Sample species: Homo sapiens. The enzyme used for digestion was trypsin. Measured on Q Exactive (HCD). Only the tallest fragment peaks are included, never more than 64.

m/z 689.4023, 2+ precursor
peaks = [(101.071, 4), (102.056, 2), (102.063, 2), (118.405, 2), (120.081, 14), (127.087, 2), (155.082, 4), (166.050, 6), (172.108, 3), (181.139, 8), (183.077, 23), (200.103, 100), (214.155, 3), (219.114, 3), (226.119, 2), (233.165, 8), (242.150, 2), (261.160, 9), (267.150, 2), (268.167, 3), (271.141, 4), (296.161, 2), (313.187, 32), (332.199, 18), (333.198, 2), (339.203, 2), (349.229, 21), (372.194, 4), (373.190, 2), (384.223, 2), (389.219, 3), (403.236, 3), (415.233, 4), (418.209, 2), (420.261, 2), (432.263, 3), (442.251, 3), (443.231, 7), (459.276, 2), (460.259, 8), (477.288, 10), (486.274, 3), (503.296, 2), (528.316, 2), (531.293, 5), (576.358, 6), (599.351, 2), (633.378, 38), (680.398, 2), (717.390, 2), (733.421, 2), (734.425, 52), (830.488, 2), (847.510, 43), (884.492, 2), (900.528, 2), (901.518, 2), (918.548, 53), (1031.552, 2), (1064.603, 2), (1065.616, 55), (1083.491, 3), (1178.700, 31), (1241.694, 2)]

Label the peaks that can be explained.
200.103  b2
1065.616  y10
918.548  y9
734.425  y7
847.510  y8
633.378  y6
313.187  b3
1178.700  y11
183.077  b2-NH3
349.229  y3
332.199  y3-NH3
120.081  F immonium
477.288  y4
261.160  internal LF
460.259  b4
181.139  y1
233.165  internal LF-CO
443.231  b4-NH3
576.358  y5
531.293  b5
101.071  Q immonium
432.263  a4
214.155  internal QL-CO
172.108  a2
389.219  internal QLF
219.114  internal FA
459.276  y4-H2O
296.161  b3-NH3
242.150  internal QL
900.528  y9-H2O
503.296  a5
680.398  precursor-H2O++
884.492  b9-NH3
830.488  y8-NH3
226.119  internal QP
901.518  b9

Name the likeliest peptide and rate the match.
1. AQLFALTGVQPAR[Label:13C(6)]: confident

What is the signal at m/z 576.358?
The peak at m/z 576.358 belongs to y5, i.e. the last 5 residues (VQPAR), charge 1+.

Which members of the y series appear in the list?
y1, y3, y4, y5, y6, y7, y8, y9, y10 and y11.

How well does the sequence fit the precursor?
That is an error of +2.1 ppm, since the calculated m/z is 689.4009.